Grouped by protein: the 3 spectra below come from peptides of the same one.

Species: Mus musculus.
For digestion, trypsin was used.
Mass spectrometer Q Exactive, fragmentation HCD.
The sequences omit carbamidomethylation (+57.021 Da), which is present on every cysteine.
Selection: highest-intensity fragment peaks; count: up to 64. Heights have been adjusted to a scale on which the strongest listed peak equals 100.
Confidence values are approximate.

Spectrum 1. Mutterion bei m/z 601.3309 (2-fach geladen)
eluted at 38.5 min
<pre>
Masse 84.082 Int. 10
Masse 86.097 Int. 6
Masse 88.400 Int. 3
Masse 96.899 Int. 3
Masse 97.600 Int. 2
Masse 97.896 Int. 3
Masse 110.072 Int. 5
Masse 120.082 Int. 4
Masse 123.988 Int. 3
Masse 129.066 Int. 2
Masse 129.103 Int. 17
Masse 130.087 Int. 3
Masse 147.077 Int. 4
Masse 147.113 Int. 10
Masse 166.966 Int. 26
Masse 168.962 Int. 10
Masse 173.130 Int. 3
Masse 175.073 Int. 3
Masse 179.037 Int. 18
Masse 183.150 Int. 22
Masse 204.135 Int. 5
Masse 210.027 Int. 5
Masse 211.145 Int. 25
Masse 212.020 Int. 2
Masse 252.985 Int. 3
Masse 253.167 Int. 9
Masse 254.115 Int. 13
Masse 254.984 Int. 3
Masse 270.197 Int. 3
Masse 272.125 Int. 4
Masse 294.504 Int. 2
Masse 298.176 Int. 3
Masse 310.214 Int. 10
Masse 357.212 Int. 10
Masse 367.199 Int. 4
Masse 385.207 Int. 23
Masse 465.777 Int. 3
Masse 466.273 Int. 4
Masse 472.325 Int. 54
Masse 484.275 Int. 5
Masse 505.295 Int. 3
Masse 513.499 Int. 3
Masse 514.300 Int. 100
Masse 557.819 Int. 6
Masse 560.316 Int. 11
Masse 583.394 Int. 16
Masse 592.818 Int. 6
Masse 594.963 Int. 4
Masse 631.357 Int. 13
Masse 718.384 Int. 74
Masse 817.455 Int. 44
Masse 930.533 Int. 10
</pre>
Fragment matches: immonium K-NH3 (84.082) | immonium L/I (86.097) | y1-H2O (129.103) | y1-NH3 (130.087) | a2 (147.077) | y1 (147.113) | b2 (175.073) | internal PL-CO (183.150) | y2 (204.135) | internal PL (211.145) | b3-H2O (254.115) | b3 (272.125) | internal SPL (298.176) | internal PLV (310.214) | a4 (357.212) | b4-H2O (367.199) | b4 (385.207) | y9++ (465.777) | b5-H2O (466.273) | b5 (484.275) | y10-H2O++ (505.295) | y10++ (514.300) | y11++ (557.819) | y5 (560.316) | precursor-NH3++ (592.818) | y6 (631.357) | y7 (718.384) | y8 (817.455) | y9 (930.533)
Rank 1: SSPLVSAAREGK
Confidence: 0.99

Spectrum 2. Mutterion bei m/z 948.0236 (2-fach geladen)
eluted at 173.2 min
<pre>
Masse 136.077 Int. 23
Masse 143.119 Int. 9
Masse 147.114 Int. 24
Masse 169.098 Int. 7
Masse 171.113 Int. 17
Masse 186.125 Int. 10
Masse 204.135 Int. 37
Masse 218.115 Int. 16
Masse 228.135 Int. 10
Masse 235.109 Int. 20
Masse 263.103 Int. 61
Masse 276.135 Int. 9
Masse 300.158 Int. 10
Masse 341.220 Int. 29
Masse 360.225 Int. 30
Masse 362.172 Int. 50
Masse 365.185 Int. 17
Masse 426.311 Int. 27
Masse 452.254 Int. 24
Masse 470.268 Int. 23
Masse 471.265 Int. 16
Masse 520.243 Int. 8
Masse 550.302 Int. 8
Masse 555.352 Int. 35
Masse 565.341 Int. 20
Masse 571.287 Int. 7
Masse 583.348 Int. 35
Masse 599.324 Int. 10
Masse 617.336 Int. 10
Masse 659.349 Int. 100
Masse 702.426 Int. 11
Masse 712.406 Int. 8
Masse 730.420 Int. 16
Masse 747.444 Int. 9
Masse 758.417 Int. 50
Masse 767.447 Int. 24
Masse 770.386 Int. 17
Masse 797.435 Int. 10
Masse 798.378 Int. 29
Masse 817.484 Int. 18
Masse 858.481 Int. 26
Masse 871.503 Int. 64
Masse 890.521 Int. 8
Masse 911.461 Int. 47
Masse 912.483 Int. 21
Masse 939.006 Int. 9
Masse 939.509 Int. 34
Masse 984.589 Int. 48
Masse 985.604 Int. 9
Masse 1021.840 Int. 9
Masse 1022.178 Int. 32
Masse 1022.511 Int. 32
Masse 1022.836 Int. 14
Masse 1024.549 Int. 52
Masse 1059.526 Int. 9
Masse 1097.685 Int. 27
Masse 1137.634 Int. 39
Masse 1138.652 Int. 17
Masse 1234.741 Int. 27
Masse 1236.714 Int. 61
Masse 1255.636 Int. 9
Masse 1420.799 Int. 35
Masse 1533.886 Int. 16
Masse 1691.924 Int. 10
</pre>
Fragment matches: internal LG-CO (143.119) | y1 (147.114) | internal LG (171.113) | y2-H2O (186.125) | y2 (204.135) | a2 (235.109) | b2 (263.103) | internal LGE (300.158) | y4 (360.225) | b3 (362.172) | y5-NH3 (471.265) | y7 (659.349) | y8 (758.417) | y15++ (767.447) | a7 (770.386) | b7 (798.378) | y9 (871.503) | y17++ (890.521) | b8 (911.461) | precursor-H2O++ (939.006) | precursor-NH3++ (939.509) | y10 (984.589) | b9 (1024.549) | y11 (1097.685) | b10 (1137.634) | y12 (1234.741) | b11 (1236.714) | y14 (1420.799) | y15 (1533.886) | b16 (1691.924)
Rank 1: DFVLGEHLLLVGNQGVGK
Confidence: 0.99

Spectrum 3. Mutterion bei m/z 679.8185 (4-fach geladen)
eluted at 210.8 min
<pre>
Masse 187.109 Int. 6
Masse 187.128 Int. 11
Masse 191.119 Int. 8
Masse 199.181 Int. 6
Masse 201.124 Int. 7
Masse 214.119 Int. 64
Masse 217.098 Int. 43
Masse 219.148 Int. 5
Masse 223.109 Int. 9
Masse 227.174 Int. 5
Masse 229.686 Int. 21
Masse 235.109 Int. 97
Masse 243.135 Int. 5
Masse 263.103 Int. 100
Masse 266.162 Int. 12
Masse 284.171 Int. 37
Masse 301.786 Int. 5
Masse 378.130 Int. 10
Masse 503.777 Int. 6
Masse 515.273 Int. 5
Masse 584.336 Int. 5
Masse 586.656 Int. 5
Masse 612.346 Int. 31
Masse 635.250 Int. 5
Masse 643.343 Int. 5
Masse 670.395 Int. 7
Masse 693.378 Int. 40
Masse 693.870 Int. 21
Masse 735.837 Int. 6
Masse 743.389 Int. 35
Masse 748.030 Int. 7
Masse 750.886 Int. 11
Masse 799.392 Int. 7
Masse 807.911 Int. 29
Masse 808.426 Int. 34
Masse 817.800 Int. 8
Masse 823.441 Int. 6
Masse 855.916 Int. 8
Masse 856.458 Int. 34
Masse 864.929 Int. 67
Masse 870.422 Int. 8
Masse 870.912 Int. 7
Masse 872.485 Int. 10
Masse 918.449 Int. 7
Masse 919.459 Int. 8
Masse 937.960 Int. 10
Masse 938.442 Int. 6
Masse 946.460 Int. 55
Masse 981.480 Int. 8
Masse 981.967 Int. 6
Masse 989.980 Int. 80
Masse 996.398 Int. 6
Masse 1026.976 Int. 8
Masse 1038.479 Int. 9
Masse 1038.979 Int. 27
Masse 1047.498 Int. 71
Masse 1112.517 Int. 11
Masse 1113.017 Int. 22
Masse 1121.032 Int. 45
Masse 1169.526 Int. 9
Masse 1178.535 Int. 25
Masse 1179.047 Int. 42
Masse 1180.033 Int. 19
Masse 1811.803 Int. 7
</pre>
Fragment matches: internal IL-CO (199.181) | b2 (214.119) | internal IL (227.174) | internal FD-CO (235.109) | internal EI (243.135) | internal FD (263.103) | y2-H2O (266.162) | y2 (284.171) | internal DFD (378.130) | y5 (612.346) | y11++ (693.378) | y6 (743.389) | y12++ (750.886) | y13-NH3++ (799.392) | y13++ (807.911) | y14-H2O++ (855.916) | y7 (856.458) | y14++ (864.929) | y15-NH3++ (937.960) | y15++ (946.460) | y16-NH3++ (981.480) | y16++ (989.980) | y17-H2O++ (1038.479) | y17-NH3++ (1038.979) | y17++ (1047.498) | y18-NH3++ (1112.517) | y18-NH3++ 13C (1113.017) | y18++ (1121.032) | y19-H2O++ (1169.526) | y19++ (1178.535) | y19++ 13C (1179.047)
Rank 1: NVFDFDSYNNDMREILMNTLHK
Confidence: 0.99

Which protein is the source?
von Willebrand factor A domain-containing protein 8 (Vwa8, Q8CC88).